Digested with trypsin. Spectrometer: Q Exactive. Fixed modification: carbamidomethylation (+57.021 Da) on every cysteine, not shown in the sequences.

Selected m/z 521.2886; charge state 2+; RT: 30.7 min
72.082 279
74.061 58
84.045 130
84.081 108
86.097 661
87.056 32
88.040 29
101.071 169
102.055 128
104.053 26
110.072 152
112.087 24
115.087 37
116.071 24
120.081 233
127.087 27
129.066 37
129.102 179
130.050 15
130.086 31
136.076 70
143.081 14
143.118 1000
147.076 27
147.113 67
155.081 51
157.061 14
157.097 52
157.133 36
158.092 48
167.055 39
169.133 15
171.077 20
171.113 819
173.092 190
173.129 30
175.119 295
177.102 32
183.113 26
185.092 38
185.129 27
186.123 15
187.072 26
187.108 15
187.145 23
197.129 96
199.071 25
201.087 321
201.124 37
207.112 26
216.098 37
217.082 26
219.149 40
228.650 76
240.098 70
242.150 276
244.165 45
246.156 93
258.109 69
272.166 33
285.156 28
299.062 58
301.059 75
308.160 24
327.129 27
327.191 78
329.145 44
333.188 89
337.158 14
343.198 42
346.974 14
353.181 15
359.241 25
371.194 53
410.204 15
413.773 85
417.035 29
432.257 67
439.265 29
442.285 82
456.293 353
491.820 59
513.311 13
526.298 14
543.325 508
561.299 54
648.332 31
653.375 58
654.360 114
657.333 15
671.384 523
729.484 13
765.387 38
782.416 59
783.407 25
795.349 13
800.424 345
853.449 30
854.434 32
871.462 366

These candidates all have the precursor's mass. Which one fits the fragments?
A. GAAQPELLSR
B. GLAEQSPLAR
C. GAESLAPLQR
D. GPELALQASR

The answer is GLAEQSPLAR, option B. Totals of matched b and y ions: 2 for A, 12 for B, 4 for C and 3 for D.

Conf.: 99%
Fragment assignments: 84.045: Imm-E-H2O, 86.097: Imm-L/I, 101.071: Imm-Q, 102.055: Imm-E, 112.087: Imm-R-NH3, 143.118: a2, 157.097: SP-CO internal, 157.133: LA-CO internal, 158.092: y1-NH3, 171.113: b2, 173.092: AE-CO internal, 175.119: y1, 185.092: SP internal, 185.129: LA internal, 201.087: AE internal, 216.098: QS internal, 240.098: EQ-H2O internal, 242.150: b3, 246.156: y2, 258.109: EQ internal, 272.166: y5^2, 327.191: y6-H2O^2, 329.145: AEQ internal, 343.198: a4, 353.181: b4-H2O, 359.241: y3, 371.194: b4, 439.265: y4-NH3, 456.293: y4, 526.298: y5-NH3, 543.325: y5, 653.375: y6-H2O, 654.360: y6-NH3, 671.384: y6, 782.416: y7-H2O, 783.407: y7-NH3, 800.424: y7, 853.449: y8-H2O, 854.434: y8-NH3, 871.462: y8